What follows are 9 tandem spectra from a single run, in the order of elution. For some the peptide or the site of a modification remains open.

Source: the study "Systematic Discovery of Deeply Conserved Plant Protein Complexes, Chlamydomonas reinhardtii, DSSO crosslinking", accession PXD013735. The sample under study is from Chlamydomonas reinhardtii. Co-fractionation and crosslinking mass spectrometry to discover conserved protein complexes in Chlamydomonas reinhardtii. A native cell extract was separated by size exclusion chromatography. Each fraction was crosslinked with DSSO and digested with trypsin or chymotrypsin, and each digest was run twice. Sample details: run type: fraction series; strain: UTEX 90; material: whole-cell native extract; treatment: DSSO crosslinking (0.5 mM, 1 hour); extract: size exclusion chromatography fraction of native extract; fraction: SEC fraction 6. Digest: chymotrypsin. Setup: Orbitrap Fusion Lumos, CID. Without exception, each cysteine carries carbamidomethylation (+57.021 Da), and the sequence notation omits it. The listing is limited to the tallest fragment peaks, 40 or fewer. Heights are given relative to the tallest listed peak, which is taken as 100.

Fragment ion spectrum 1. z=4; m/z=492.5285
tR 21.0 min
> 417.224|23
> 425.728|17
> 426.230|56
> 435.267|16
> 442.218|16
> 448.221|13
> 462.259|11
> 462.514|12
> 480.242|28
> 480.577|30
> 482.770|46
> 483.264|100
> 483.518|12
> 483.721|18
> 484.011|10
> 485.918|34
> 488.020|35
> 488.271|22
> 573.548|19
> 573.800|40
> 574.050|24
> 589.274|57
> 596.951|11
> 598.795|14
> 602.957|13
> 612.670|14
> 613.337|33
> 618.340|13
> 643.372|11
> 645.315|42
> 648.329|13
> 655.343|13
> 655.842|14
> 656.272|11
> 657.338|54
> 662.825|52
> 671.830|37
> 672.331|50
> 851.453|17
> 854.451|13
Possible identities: no reliable match

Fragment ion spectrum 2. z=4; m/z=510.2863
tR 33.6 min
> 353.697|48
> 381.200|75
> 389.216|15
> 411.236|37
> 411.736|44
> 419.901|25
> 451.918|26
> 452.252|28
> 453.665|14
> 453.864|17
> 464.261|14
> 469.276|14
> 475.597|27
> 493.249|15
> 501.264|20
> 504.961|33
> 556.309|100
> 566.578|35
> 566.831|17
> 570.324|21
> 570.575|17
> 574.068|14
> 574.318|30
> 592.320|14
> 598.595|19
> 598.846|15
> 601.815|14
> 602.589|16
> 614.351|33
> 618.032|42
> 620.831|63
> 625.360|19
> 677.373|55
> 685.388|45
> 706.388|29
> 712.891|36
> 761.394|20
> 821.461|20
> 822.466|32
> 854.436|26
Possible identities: {"KVTDGLAIEPVRHARVGGY": "fairly confident, 90%"}
Fragment assignments:
mz,ion
556.309,y(10)(2+)
620.831,y(11)(2+)
677.373,y(12)(2+)
451.918,y(12)(3+)
712.891,y(13)(2+)
475.597,y(13)(3+)
501.264,b(5)
614.351,b(6)
685.388,b(7)
464.261,b(9)(2+)
822.466,b(15)(2+)
452.252,y(12)(3+)+i

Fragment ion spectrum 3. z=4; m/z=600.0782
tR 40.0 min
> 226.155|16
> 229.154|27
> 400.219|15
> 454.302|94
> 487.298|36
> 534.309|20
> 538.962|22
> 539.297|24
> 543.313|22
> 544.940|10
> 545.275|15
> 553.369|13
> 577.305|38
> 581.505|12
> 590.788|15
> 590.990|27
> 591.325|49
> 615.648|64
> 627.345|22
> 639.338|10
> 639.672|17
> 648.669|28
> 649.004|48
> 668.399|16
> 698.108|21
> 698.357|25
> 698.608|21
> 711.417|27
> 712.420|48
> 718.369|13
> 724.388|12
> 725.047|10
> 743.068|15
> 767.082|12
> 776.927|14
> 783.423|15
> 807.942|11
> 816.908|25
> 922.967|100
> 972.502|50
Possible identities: {"VAKQAEGKAPRFYPADDVPKPL": "fairly confident, 90%"}
Fragment assignments:
mz,ion
229.154,y(2)
454.302,y(4)
553.369,y(5)
668.399,y(6)
783.423,y(7)
590.990,y(16)(3+)
743.068,y(20)(3+)
627.345,b(6)
807.942,b(15)(2+)
538.962,b(15)(3+)
577.305,b(16)(3+)
922.967,b(17)(2+)
615.648,b(17)(3+)
972.502,b(18)(2+)
648.669,b(18)(3+)
226.155,int(PK)
539.297,b(15)(3+)+i
591.325,y(16)(3+)+i
649.004,b(18)(3+)+i

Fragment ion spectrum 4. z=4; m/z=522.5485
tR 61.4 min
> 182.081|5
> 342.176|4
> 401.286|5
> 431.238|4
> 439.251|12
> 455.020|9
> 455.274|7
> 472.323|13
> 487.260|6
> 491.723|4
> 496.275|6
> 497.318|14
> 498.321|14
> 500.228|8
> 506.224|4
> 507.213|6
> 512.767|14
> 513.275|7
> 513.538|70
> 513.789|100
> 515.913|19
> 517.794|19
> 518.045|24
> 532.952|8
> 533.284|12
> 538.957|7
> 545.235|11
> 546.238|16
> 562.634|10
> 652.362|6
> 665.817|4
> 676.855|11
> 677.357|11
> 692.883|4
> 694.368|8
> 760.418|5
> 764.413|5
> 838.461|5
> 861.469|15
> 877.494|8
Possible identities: {"DTIVKVKGGGLMGQTEAIRL with an M+1 precursor": "tentative, 55%"}
Fragment assignments:
mz,ion
401.286,y(3)
472.323,y(4)
692.883,b(14)(2+)
538.957,b(16)(3+)
562.634,b(17)(3+)
652.362,b(19)(3+)
517.794,precursor-18(4+)
518.045,precursor-17(4+)

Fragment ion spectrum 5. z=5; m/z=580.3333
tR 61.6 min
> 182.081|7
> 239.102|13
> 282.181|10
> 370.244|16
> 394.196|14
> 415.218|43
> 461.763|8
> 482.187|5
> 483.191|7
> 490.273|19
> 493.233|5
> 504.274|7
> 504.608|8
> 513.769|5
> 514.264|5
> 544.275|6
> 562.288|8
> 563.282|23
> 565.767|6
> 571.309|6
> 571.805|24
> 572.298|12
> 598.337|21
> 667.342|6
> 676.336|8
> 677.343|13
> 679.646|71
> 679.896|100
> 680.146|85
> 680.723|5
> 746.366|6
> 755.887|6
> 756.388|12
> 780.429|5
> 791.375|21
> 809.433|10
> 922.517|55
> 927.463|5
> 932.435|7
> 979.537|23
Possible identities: unknown

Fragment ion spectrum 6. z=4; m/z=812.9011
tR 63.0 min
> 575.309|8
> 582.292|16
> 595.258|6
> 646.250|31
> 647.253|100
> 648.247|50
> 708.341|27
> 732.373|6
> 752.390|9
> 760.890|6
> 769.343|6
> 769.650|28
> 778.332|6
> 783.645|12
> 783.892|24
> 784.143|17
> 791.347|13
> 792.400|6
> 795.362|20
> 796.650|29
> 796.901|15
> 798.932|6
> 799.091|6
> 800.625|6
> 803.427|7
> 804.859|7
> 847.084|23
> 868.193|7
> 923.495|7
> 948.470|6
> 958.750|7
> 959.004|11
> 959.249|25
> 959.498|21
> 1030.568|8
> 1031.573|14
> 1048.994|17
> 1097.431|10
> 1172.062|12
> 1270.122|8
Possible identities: {"N[+0.9840]GREHIPVFVSDQM[+15.9949]VGHRLGEFSPTRTY with an M+2 precursor": "tentative, 55%"}
Fragment assignments:
mz,ion
732.373,y(12)(2+)
760.890,y(13)(2+)
1048.994,y(18)(2+)
1172.062,y(20)(2+)
1270.122,y(22)(2+)
847.084,y(22)(3+)
783.645,y(27)(4+)
595.258,b(5)
708.341,b(6)
783.892,y(27)(4+)+i
784.143,y(27)(4+)+2i

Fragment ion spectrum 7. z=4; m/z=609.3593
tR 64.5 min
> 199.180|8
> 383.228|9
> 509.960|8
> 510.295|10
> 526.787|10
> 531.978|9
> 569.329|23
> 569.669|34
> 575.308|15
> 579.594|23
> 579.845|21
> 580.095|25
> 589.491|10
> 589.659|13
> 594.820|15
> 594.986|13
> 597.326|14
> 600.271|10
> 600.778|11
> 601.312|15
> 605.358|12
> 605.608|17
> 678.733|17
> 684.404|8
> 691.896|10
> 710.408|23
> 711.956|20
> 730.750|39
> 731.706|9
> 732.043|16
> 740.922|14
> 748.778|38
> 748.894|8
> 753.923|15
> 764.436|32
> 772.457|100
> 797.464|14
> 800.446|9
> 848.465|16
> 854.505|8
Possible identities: {"LIAVKGEAKPTDKEIIIDVPLAT": "leaning, 75%"}
Fragment assignments:
mz,ion
740.922,b(14)(2+)
797.464,b(15)(2+)
531.978,b(15)(3+)
569.669,b(16)(3+)
678.733,b(19)(3+)
748.778,b(21)(3+)
772.457,b(22)(3+)
383.228,y(4)-18
597.326,y(6)-18
710.408,y(7)-18
753.923,y(14)-18(2+)
199.180,a(2)

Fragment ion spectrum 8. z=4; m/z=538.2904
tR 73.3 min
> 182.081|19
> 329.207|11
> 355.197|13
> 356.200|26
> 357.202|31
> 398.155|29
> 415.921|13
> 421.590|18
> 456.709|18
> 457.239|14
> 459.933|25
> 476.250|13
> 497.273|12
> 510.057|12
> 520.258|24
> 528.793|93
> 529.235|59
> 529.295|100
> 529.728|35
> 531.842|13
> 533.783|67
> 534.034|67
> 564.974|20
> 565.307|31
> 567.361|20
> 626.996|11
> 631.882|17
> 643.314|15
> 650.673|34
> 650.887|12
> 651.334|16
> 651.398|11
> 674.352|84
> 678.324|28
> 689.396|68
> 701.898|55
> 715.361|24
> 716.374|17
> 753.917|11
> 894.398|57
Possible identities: {"KAAADWEDEALKRIITRY with an M+1 precursor": "confident, 99%"}
Fragment assignments:
mz,ion
182.081,y(1)
531.842,y(8)(2+)
567.361,y(9)(2+)
631.882,y(10)(2+)
421.590,y(10)(3+)
689.396,y(11)(2+)
459.933,y(11)(3+)
753.917,y(12)(2+)
564.974,y(13)(3+)
626.996,y(15)(3+)
650.673,y(16)(3+)
674.352,y(17)(3+)
457.239,b(5)
643.314,b(6)
533.783,precursor-17(4+)
534.034,precursor-17(4+)+i
565.307,y(13)(3+)+i

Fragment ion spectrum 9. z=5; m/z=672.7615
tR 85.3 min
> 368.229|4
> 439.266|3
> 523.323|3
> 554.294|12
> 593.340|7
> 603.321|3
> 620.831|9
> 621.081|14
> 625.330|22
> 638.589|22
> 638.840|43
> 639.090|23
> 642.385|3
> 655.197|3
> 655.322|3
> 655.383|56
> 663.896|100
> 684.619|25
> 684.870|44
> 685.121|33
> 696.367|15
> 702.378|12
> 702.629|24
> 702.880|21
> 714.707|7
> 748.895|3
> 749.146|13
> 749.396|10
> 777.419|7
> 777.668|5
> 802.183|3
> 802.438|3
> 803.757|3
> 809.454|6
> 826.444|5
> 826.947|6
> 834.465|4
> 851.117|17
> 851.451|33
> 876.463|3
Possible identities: {"TSENKDKEIERIQTVEGALPIGAAIAADAIVH": "fairly confident, 90%"}
Fragment assignments:
mz,ion
368.229,y(3)
439.266,y(4)
554.294,y(5)
625.330,y(6)
696.367,y(7)
809.454,y(8)
714.707,b(19)(3+)
803.757,b(22)(3+)
851.117,b(24)(3+)
851.451,b(24)(3+)+i